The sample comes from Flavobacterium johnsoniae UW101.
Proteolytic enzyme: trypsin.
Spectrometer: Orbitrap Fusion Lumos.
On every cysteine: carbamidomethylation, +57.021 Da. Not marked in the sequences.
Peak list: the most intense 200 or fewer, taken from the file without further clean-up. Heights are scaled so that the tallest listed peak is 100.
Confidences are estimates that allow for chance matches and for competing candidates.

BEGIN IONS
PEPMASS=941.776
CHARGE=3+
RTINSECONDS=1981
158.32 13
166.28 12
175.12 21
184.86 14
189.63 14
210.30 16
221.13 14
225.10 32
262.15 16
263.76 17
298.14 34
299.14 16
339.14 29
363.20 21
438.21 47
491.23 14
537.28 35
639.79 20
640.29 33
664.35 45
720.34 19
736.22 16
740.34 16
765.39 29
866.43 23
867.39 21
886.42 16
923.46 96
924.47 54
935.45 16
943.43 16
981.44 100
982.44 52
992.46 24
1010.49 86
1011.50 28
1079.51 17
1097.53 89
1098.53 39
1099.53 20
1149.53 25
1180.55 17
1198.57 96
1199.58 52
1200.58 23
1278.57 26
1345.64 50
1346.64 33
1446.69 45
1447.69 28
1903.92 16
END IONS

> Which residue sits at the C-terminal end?
Arginine [R].

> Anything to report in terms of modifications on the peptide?
No modifications to list.

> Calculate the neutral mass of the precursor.
Result 2822.306 Da; calc: (m/z − 1.00728) × 3.

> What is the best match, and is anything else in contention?
SHNVVSNENPAEVTFTSSGTTGMITSR, probability 0.99

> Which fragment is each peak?
981.44 [b_9+] | 923.46 [y_9+] | 1198.57 [y_12+] | 1097.53 [y_11+] | 1010.49 [y_10+] | 924.47 [y_9+ isotope] | 1199.58 [y_12+ isotope] | 982.44 [b_9+ isotope] | 1345.64 [y_13+] | 438.21 [b_4+] | 1446.69 [y_14+] | 664.35 [y_6+] | 1098.53 [y_11+ isotope] | 537.28 [b_5+] | 298.14 [internal PAE] | 1346.64 [y_13+ isotope] | 225.10 [b_2+] | 339.14 [b_3+] | 765.39 [y_7+] | 1447.69 [y_14+ isotope] | 1011.50 [y_10+ isotope] | 1278.57 [b_12+] | 1149.53 [b_11+] | 1200.58 [y_12+ 2nd isotope] | 866.43 [y_8+] | 175.12 [y_1+] | 363.20 [y_3+] | 867.39 [b_8+] | 1099.53 [y_11+ 2nd isotope] | 639.79 [b_12++] | 720.34 [b_7-H2O+] | 1079.51 [y_11-H2O+] | 1180.55 [y_12-H2O+] | 262.15 [y_2+] | 299.14 [internal PAE isotope] | 491.23 [b_9++]

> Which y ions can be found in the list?
y1, y2, y3, y6, y7, y8, y9, y10, y11, y12, y13 and y14.

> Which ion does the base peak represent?
You are looking at b_9+ at m/z 981.44, which corresponds to the first 9 residues (SHNVVSNEN), charge 1+.

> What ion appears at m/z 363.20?
The signal at m/z 363.20 corresponds to y_3+, namely the last 3 residues (TSR), charge 1+.